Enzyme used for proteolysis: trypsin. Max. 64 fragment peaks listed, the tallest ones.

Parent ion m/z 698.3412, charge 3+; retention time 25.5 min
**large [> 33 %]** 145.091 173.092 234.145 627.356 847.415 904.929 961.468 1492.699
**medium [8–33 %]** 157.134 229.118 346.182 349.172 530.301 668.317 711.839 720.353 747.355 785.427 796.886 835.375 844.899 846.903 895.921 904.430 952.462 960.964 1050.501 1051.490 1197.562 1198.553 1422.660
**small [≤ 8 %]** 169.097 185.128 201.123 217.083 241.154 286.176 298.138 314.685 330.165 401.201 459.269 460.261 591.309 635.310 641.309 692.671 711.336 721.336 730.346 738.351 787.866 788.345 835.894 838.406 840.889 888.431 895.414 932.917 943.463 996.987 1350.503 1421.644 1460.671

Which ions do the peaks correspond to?
b2: 173.092
y2: 234.145
b3: 286.176
internal LDT: 330.165
y3: 349.172
b4: 401.201
y5: 591.309
p-NH3+++: 692.671
y12++: 711.336
y6: 720.353
y13-NH3++: 738.351
y14-NH3++: 787.866
y7: 835.375
y15-NH3++: 838.406
y15++: 846.903
y16-H2O++: 895.414
y16-NH3++: 895.921
y16++: 904.430
y17-NH3++: 952.462
y17++: 960.964
y9: 1050.501
y10: 1197.562
y12: 1421.644
y13: 1492.699

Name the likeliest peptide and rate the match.
1. TALDTVASHFSKDENKDSK 0.99

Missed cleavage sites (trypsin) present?
Missed sites: 2, after K12 and K16.

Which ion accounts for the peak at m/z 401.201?
What appears at m/z 401.201 is b4, namely the first 4 residues (TALD), charge 1+.

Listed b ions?
b2, b3 and b4.

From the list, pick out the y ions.
y2, y3, y5, y6, y7, y9, y10, y12, y13, y15, y16 and y17.